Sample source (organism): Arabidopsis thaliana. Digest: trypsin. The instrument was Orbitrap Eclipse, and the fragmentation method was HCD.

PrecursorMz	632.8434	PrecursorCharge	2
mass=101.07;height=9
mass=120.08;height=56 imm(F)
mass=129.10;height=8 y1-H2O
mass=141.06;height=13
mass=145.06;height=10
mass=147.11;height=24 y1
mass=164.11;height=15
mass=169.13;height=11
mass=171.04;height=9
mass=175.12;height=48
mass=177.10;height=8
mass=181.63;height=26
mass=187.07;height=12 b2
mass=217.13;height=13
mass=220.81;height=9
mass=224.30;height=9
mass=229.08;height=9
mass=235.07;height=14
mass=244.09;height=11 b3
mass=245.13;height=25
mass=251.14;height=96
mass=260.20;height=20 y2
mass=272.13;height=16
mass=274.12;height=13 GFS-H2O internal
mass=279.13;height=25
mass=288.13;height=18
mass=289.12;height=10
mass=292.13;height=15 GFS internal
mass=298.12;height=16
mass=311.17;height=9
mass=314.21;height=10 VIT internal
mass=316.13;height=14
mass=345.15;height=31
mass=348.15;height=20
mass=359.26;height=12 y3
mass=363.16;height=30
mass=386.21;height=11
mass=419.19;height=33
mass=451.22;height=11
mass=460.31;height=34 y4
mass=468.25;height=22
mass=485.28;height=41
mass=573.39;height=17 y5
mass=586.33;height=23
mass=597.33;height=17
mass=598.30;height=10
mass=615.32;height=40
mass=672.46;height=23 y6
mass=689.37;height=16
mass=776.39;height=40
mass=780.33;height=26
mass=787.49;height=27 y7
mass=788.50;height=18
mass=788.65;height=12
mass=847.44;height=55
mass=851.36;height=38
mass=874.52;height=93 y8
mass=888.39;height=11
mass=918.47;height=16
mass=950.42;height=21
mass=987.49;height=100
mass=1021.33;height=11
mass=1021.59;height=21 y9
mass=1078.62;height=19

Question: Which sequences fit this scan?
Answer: {"AN[Deamidated]GFSDVITVLK": "98%"}

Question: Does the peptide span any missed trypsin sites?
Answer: Zero.

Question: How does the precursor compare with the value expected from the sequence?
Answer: From the calculated m/z, 632.8428, an error of +0.9 ppm follows.

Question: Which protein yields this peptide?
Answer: Protein arginine N-methyltransferase 1.1 (PRMT11, Q9SU94), residues 151 to 162; the same sequence is also encoded elsewhere (other genes: 2).